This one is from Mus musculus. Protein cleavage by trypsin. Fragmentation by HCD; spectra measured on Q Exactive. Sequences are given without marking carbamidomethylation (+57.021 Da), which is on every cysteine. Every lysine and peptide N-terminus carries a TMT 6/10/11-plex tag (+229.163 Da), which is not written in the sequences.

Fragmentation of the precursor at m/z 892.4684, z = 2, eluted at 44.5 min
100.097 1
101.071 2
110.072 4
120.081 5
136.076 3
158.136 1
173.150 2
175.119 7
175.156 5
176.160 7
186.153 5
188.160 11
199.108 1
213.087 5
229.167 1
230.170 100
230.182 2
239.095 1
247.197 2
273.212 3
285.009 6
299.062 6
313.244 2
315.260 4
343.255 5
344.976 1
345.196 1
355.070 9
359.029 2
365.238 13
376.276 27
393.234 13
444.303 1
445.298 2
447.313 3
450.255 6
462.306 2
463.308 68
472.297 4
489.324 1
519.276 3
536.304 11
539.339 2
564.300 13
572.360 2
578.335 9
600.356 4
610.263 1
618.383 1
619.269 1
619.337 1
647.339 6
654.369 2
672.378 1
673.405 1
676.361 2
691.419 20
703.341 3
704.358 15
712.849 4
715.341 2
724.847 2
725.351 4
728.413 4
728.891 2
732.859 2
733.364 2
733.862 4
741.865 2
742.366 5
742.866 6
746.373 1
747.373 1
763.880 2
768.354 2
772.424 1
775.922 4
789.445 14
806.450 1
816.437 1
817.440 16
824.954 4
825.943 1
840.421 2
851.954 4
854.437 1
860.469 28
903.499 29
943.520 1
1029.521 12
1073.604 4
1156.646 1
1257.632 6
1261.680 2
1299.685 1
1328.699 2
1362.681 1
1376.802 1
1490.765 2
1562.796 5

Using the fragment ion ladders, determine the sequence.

Precursor: m/z 892.4684; charge: 2+; neutral mass: 1782.922 Da.

Series: y; read from: C-terminus; start: water plus a proton (19.018):
y1 376.276: +357.258 = K(+229.16)
y2 463.308: +87.032 = S
y3 578.335: +115.027 = D
y4 691.419: +113.084 = L/I
y5 806.450: +115.031 = D
y6 903.499: +97.049 = P
y8 1073.604: +170.105 = possibly A + V, or G + L/I
From the final y ion to the whole peptide (MH+): 710.33 = a stretch that the mass alone does not identify

Stepping through the b ions from the N-terminus, beginning from a proton (1.007):
b1 393.234: +392.227 = Y with the terminal +229.16
b2 450.255: +57.021 = G
b3 564.300: +114.045 = N
b5 768.354: +204.054 = possibly G + M(+15.99)

Joining the ladders at b 564.300 and y 1073.604: 147.03 = M(+15.99)
Joining the ladders at b 768.354 and y 1073.604: 57.02 = G
Joining the ladders at b 768.354 and y 903.499: 113.08 = L/I

The peptide matched here is YGNM[+15.9949]GLPDIDSK; its mass is calculated as 1782.923 Da. Note that the steps do not separate L from I.

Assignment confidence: 0.99
Assigned peaks:
- imm(Y), 136.076
- intact tag, 230.170
- a1, 365.238
- y1, 376.276
- b1, 393.234
- y2-H2O, 445.298
- b2, 450.255
- y2, 463.308
- a3, 536.304
- b3, 564.300
- y3, 578.335
- b4-CH4SO, 647.339
- y4-H2O, 673.405
- y4, 691.419
- b5-CH4SO, 704.358
- b5, 768.354
- y5, 806.450
- b6-CH4SO, 817.440
- precursor-CH4SO++, 860.469
- y6, 903.499
- b8-CH4SO, 1029.521
- y8, 1073.604
- y9-CH4SO, 1156.646
- b10-CH4SO, 1257.632